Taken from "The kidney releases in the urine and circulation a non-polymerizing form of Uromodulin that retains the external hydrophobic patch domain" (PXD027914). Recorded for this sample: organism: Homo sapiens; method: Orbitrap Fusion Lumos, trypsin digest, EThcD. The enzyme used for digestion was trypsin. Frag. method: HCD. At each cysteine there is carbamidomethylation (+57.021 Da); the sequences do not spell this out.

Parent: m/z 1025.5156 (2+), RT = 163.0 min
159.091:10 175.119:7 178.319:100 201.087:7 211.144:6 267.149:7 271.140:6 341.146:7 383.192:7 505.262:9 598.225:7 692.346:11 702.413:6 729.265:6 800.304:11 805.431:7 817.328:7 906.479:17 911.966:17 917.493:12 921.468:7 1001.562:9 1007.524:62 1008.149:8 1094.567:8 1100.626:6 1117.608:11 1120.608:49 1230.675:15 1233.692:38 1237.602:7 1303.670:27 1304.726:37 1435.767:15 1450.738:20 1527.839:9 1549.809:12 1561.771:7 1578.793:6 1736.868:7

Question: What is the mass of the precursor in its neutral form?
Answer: (m/z − 1.00728) × 2 = 2049.017 Da.

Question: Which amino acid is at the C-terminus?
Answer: It is arginine (R).

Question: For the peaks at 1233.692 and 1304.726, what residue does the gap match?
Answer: The gap comes to 71.034. The residue that fits is alanine (A), residue mass 71.037.

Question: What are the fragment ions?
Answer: y1 +R (175.119), y7 (692.346), y8 +L (805.431), y9 +T (906.479), y10 +T (1007.524), y11 +I (1120.608), y12 +L (1233.692), y13 +A (1304.726), y14 +M (1435.767), y15 +N (1549.809), b8 (817.328), b6-NH3 (598.225), b7-NH3 (729.265), b8-NH3 (800.304), imm. W (159.091)

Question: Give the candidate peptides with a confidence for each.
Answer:
#1 AGWGENMALITTLANGFGAR (99%)

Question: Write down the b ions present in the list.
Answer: b8.